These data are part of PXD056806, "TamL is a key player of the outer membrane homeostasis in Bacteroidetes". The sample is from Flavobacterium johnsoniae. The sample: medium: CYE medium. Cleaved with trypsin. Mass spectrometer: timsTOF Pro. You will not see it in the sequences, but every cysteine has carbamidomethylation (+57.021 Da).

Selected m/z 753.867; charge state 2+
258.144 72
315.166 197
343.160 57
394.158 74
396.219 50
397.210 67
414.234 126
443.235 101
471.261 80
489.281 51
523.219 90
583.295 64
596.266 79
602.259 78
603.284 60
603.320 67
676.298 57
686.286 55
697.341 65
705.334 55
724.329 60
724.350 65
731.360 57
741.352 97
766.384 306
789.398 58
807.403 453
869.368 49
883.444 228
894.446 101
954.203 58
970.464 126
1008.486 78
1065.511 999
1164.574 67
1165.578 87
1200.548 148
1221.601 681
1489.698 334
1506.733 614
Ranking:
1. N(deam)GIGVGNQYNNSLR (0.95)
Elemental formula: C62H99N21O23; Explained intensity: 59%; Bonds covered: 8 of 13; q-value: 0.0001; Order not shown by the fragments: N1-I3, N11-R14
Fragment matches:
y4	489.28
y5	603.32
y6	766.38
y7	894.45
y8	1008.49
y9	1065.51
y10	1164.57
y11	1221.60
b4	343.16
b8	741.35
y4-H2O	471.26
b7-NH3	596.27
b8-NH3	724.33
a3	258.14
a4	315.17
p	1506.73
y10 13C	1165.58